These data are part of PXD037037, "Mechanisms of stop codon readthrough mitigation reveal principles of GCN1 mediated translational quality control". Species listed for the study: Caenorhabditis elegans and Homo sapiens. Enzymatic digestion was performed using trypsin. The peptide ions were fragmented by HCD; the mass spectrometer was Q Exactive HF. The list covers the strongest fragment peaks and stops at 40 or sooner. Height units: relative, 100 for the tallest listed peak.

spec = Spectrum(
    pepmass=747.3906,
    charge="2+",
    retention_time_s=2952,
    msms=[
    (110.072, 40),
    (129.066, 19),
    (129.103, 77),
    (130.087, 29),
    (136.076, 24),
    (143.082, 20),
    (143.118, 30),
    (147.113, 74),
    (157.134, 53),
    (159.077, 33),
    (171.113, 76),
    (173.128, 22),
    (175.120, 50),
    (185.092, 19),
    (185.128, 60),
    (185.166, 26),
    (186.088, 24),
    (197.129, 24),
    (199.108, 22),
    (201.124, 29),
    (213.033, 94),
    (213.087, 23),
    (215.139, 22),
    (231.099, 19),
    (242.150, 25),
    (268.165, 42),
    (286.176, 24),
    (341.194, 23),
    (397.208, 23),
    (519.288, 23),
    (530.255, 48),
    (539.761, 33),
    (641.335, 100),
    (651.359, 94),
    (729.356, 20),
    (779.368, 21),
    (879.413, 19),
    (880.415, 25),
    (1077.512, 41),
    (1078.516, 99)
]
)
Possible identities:
#1 VAASDGTQLPNVGHK: good, 90%
Elemental formula: C63H104N20O22
Monoisotopic mass: 1492.7634 Da
Precursor error: +2.2 ppm
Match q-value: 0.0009
Observed mass: 1492.767 Da
Matched peaks: 110.072 [immonium H]; 129.103 [y1-H2O]; 130.087 [y1-NH3]; 143.118 [a2]; 147.113 [y1]; 171.113 [b2]; 242.150 [b3]; 341.194 [y3]; 651.359 [y6]